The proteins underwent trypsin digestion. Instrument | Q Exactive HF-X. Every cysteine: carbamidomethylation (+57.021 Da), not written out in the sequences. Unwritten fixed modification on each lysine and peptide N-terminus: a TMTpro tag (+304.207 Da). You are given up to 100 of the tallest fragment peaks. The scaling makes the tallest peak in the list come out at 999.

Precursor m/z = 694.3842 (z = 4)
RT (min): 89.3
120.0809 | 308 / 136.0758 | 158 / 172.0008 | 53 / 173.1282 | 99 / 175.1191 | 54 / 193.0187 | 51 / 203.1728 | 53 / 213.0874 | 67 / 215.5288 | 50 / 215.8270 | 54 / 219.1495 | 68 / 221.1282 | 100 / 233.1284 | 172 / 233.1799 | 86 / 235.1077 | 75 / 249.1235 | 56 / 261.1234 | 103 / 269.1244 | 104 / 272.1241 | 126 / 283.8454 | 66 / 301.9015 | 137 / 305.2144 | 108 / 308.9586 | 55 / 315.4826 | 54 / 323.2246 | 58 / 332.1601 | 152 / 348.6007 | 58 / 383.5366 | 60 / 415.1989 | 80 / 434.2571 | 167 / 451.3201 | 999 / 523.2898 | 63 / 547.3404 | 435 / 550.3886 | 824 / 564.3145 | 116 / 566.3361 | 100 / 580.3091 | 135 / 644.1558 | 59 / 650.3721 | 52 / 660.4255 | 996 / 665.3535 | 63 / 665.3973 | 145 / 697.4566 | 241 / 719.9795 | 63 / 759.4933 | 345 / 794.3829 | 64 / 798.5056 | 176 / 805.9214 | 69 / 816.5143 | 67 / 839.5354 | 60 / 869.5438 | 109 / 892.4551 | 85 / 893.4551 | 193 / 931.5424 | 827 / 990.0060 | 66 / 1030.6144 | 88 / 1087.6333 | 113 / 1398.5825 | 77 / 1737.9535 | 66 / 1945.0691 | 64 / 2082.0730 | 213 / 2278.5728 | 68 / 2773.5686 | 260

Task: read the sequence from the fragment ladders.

Precursor neutral mass is 2773.508 Da (m/z 694.3842, charge state 4+).

With water plus a proton (19.018) as the starting point, the y ladder from the C-terminus reads:
y1 451.3201: +432.3023 = K(+304.21)
y2 550.3886: +99.0685 = V
y3 697.4566: +147.0680 = F
y4 798.5056: +101.0490 = T
y5 869.5438: +71.0382 = A
Spacing between the final y ion and MH+: 1904.97 = unidentified residues

For the b series, read from the N-terminus and start from a proton (1.007):
b1 434.2571: +433.2498 = E with the terminal +304.21
b2 547.3404: +113.0833 = L/I
b3 660.4255: +113.0851 = L/I
b4 759.4933: +99.0678 = V
b5 816.5143: +57.0210 = G
b6 931.5424: +115.0281 = D
b7 1030.6144: +99.0720 = V
b8 1087.6333: +57.0189 = G

The complement of y 869.5438 lies 818.35 from b 1087.6333: unidentified residues

Sequence with mass gaps: ELLVGDVG[gap 818.35]ATFVK. Read L as L or I.

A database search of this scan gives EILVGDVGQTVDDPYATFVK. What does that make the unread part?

The gap of 818.35 is QTVDDPY, calculated 818.345.
Peptide mass: 2773.504 Da (calculated).

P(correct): 99%
Fragment ions: y1 (451.3201), b3 (660.4255), b6 (931.5424), y2 (550.3886), b2 (547.3404), b4 (759.4933), imm. F (120.0809), y3 (697.4566), y4 (798.5056), int. PY-CO (233.1284), b1 (434.2571), imm. Y (136.0758), int. PYA (332.1601), int. VGD (272.1241), b8 (1087.6333), y5 (869.5438), cleaved tag (305.2144), int. PY (261.1234), int. TF-CO (221.1282), b7 (1030.6144), int. YA (235.1077), b5 (816.5143), int. DP (213.0874), int. TF (249.1235)